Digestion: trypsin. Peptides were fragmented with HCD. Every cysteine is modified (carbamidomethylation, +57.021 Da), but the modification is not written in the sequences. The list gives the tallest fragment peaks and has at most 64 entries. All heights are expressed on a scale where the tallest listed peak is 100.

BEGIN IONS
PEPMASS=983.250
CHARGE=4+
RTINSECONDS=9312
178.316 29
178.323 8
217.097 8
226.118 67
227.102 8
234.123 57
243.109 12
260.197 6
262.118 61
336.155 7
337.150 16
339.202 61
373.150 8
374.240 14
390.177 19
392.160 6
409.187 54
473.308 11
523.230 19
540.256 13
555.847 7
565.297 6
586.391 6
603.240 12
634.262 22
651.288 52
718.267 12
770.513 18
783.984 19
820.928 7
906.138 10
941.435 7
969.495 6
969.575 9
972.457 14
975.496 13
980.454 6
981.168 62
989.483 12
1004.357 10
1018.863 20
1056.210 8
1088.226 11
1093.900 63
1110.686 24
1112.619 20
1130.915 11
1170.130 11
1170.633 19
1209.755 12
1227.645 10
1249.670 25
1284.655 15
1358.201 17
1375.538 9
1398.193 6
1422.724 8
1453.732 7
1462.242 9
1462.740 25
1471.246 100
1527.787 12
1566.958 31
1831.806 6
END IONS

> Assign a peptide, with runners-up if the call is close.
NFFNQPQLPEFNDDGNDENKPFLVKPDALLVNLK, 99%

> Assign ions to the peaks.
* 260.197 = y2
* 374.240 = y3
* 473.308 = y4
* 586.391 = y5
* 770.513 = y7
* 1110.686 = y10
* 555.847 = y10(2+)
* 1209.755 = y11
* 1566.958 = y14
* 783.984 = y14(2+)
* 969.575 = y17(2+)
* 1112.619 = y20(2+)
* 1170.130 = y21(2+)
* 1227.645 = y22(2+)
* 1358.201 = y24(2+)
* 1422.724 = y25(2+)
* 1471.246 = y26(2+)
* 981.168 = y26(3+)
* 1527.787 = y27(2+)
* 1018.863 = y27(3+)
* 1093.900 = y29(3+)
* 262.118 = b2
* 409.187 = b3
* 523.230 = b4
* 651.288 = b5
* 989.483 = b8
* 1462.242 = y26-18(2+)
* 1462.740 = y26-17(2+)
* 392.160 = b3-17
* 634.262 = b5-17
* 972.457 = b8-17
* 234.123 = a2
* 226.118 = QP internal
* 227.102 = PE internal
* 243.109 = NQ internal
* 339.202 = PQL internal
* 390.177 = FNQ internal
* 565.297 = PQLPE internal
* 603.240 = PEFND internal
* 718.267 = PEFNDD internal
* 1170.633 = y21(2+)+i

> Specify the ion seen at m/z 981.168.
m/z 981.168 is identified as y26(3+), representing the last 26 residues (PEFNDDGNDENKPFLVKPDALLVNLK), charge 3+.

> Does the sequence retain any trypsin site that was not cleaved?
Count: 0.

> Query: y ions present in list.
y2, y3, y4, y5, y7, y10, y11, y14, y17, y20, y21, y22, y24, y25, y26, y27 and y29.